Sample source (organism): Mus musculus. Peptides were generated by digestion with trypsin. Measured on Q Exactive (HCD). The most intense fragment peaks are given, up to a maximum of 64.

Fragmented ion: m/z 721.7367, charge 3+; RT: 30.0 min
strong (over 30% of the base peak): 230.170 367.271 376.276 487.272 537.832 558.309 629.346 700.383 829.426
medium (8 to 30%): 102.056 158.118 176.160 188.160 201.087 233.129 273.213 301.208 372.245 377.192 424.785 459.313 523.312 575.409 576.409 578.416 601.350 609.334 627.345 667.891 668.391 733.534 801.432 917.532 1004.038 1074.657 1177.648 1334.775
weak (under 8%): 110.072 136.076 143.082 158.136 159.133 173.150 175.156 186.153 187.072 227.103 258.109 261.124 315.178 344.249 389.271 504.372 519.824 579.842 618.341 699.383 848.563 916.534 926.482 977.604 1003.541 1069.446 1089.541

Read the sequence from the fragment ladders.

Precursor m/z 721.7367 at 3+ works out to 2162.188 Da neutral mass.

y series (read from the C-terminus; start 19.018, water plus a proton):
y1 376.276: +357.258 = K(+229.16)
y2 733.534: +357.258 = K(+229.16)
y3 848.563: +115.029 = D
y4 977.604: +129.041 = E
y5 1074.657: +97.053 = P
y7 1334.775: +260.118 = perhaps L/I + M(+15.99), or P + Y (order unknown)
Mass difference, last y ion to MH+: 828.42 = an unresolved gap

We read the b series from the N-terminus, starting from a proton (1.007):
b1 301.208: +300.201 = A with the terminal +229.16
b2 372.245: +71.037 = A
b3 487.272: +115.027 = D
b4 558.309: +71.037 = A
b5 629.346: +71.037 = A
b6 700.383: +71.037 = A
b7 829.426: +129.043 = E
b8 926.482: +97.056 = P
b9 1089.541: +163.059 = Y

Peptide: [+229.1629]-AADAAAEPYPEDK[+229.1629]K[+229.1629] | calculated mass: 2162.183 Da.

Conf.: 99%
Peak identities: 230.170 (cleaved tag) | 487.272 (b3) | 629.346 (b5) | 367.271 (y2^2+) | 537.832 (y5^2+) | 829.426 (b7) | 700.383 (b6) | 558.309 (b4) | 376.276 (y1) | 301.208 (b1) | 1074.657 (y5) | 733.534 (y2) | 668.391 (y7^2+ iso1) | 667.891 (y7^2+) | 372.245 (b2) | 233.129 (PY-CO internal) | 273.213 (a1) | 102.056 (imm E) | 424.785 (y3^2+) | 1334.775 (y7) | 201.087 (AE internal) | 601.350 (a5) | 801.432 (a7) | 848.563 (y3) | 344.249 (a2) | 136.076 (imm Y) | 258.109 (ADA internal) | 926.482 (b8) | 261.124 (PY internal) | 1089.541 (b9) | 227.103 (EP internal) | 977.604 (y4) | 143.082 (AA internal) | 187.072 (AD internal)